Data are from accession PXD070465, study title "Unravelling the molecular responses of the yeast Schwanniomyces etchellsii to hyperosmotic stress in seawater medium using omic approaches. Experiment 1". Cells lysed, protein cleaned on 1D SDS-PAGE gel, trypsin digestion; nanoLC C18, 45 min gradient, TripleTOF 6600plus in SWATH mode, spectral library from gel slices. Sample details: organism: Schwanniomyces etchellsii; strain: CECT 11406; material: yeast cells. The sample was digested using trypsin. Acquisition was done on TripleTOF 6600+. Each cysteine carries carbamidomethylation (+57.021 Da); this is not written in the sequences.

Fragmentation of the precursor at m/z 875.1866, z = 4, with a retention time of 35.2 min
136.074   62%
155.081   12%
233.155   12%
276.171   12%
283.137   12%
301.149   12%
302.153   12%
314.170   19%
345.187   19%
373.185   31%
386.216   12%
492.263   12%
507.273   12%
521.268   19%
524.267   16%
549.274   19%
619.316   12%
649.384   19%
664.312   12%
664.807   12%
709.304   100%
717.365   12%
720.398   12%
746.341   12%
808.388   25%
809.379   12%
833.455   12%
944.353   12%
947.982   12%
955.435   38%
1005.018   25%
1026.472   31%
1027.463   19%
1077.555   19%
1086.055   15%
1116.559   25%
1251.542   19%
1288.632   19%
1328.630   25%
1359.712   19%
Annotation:
  136.074 imm Y
  155.081 internal PG
  314.170 b(3)
  373.185 internal PGFA
  386.216 y(3)
  549.274 y(4)
  619.316 internal PGFAFV
  664.312 y(11)(2+)
  709.304 y(5)
  808.388 y(6)
  947.982 b(17)(2+)
  955.435 y(7)
  1026.472 y(8)
  1077.555 b(19)-NH3(2+)
  1086.055 b(19)(2+)
  1116.559 b(10)
  1288.632 b(12)
ID: VVDVKSEDLMATAKPYFIYPGFAFVCYPNR 90%
Mods: only the fixed ones
Error: -0.8 ppm
Matched intensity: 57%
Precursor neutral mass: 3496.717 Da